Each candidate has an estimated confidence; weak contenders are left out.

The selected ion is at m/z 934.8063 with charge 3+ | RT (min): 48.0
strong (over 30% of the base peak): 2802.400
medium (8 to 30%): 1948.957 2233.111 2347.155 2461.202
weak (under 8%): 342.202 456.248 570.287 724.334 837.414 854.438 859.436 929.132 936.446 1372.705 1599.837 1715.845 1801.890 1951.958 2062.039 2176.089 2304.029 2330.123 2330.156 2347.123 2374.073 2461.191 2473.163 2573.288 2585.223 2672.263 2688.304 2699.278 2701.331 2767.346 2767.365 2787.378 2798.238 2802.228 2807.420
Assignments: {"b3": 342.20, "b4": 456.25, "b5": 570.29, "b8-NH3": 837.41, "b8": 854.44, "prec-NH3^3+": 929.13, "y10": 1372.71, "y12": 1599.84, "y14": 1801.89, "y15": 1948.96, "y16": 2062.04, "y17": 2176.09, "y18": 2233.11, "y19-NH3": 2330.12, "b20": 2330.16, "y19": 2347.16, "y20": 2461.19, "y22-NH3": 2672.26, "prec": 2802.40}
Rank 1: IDLNNGNIFSDNIHFKPNYIYYK (0.90)
Monoisotopic mass: 2801.3813 Da
Precursor mass error: +5.6 ppm
Intensity explained: 68%
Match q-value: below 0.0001
Observed mass: 2801.397 Da
Order not shown by the fragments: I1-L3, S10-D11, N12-I13, H14-I20, Y21-K23

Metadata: The sample was sourced from Chryseobacterium nematophagum. Experimental condition: material: culture supernatant (secreted proteins); genotype: wild type; time: overnight culture; extract: TCA precipitation. Digestion protease: trypsin. Spectrometer: timsTOF HT.